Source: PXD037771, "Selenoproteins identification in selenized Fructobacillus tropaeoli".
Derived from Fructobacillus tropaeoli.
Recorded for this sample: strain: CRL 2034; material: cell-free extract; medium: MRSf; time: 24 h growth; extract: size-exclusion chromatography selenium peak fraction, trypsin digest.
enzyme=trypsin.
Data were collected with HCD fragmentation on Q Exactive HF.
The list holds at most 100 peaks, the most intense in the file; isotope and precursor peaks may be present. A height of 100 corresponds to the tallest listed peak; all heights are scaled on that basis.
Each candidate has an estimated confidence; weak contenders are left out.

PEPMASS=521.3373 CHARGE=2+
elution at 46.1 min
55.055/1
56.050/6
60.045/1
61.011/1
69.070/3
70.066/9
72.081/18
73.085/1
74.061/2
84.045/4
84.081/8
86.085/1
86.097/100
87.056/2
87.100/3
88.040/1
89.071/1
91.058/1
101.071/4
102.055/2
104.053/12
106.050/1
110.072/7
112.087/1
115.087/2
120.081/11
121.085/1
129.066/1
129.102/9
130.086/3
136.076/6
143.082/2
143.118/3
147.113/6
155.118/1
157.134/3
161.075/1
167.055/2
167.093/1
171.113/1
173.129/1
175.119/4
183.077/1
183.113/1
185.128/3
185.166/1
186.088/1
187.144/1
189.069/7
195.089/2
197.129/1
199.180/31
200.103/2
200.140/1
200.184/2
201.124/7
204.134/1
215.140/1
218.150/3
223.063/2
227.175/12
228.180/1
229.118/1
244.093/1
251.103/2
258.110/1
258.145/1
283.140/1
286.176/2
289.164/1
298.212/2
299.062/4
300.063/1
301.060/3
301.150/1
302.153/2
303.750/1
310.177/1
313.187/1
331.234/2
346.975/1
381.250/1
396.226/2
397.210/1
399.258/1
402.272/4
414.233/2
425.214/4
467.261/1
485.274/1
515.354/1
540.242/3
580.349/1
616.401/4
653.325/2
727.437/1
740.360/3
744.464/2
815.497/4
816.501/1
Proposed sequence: ILAQTIALAK (confidence 99%)
Modifications: none
Molecular formula: C48H88N12O13
Matched intensity: 60%
Bonds covered: 8 of 9
Fragment annotation: [(74.061, "immonium T"), (84.045, "immonium Q-NH3"), (84.081, "immonium K-NH3"), (86.097, "immonium L/I"), (87.100, "immonium L/I iso1"), (101.071, "immonium Q"), (129.102, "y1-H2O+"), (130.086, "y1-NH3+"), (147.113, "y1+"), (157.134, "internal LA-CO"), (185.128, "internal LA"), (187.144, "internal TI-CO"), (197.129, "internal TI-H2O"), (199.180, "a2+"), (200.103, "internal AQ"), (200.140, "y2-H2O+"), (200.184, "a2+ iso1"), (201.124, "y2-NH3+"), (215.140, "internal TI"), (218.150, "y2+"), (227.175, "b2+"), (228.180, "b2+ iso1"), (283.140, "internal AQT-H2O"), (286.176, "internal TIA"), (298.212, "b3+"), (301.150, "internal AQT"), (313.187, "internal LAQ"), (331.234, "y3+"), (399.258, "internal TIAL"), (402.272, "y4+"), (414.233, "internal LAQT"), (515.354, "y5+"), (616.401, "y6+"), (727.437, "y7-NH3+"), (744.464, "y7+"), (815.497, "y8+"), (816.501, "y8+ iso1")]
Probably mixed in: MGLSLDYSR (2+, m/z 521.26): y1+ 175.119, b2+ 189.069, b3+ 302.153, y3+ 425.214, y4+ 540.242, y5+ 653.325, y6+ 740.360